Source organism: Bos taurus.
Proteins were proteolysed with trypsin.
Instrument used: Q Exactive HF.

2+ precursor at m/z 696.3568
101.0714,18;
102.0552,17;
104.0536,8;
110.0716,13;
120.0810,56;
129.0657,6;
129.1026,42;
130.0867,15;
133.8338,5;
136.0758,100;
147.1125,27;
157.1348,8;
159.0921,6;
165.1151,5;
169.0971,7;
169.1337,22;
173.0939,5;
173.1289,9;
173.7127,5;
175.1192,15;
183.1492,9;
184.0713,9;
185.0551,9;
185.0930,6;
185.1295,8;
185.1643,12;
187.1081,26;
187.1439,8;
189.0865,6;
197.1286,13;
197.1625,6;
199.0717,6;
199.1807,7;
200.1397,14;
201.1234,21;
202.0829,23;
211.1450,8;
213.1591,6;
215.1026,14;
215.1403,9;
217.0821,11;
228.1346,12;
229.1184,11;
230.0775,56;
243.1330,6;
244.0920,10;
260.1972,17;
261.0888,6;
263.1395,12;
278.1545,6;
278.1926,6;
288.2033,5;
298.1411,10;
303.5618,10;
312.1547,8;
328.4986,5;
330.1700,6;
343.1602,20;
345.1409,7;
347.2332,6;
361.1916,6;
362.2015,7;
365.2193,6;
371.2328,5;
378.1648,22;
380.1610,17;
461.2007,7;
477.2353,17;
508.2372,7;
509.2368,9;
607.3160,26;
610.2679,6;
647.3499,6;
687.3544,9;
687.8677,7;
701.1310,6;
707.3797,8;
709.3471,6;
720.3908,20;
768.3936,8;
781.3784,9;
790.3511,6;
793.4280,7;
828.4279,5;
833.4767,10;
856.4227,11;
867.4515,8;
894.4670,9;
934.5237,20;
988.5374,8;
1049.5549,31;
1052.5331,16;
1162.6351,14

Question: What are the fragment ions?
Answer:
m/z 147.11: y(1)
m/z 260.20: y(2)
m/z 607.32: y(5)
m/z 720.39: y(6)
m/z 833.48: y(7)
m/z 934.52: y(8)
m/z 1049.55: y(9)
m/z 1162.64: y(10)
m/z 230.08: b(2)
m/z 343.16: b(3)
m/z 129.10: y(1)-H2O
m/z 130.09: y(1)-NH3
m/z 371.23: y(3)-H2O
m/z 202.08: a(2)
m/z 687.35: precursor-H2O++
m/z 102.06: imm E
m/z 104.05: imm M

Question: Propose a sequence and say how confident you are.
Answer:
1. NDLDTLLSMEIK [99%]
Probable co-eluting peptide: DVYVVTDQIPVFVTM(+15.99)SQK (3+, m/z 695.69): b(2) 215.10, y(3) 362.20, b(3) 378.16, b(4) 477.24, y(4) 509.24, y(7) 856.42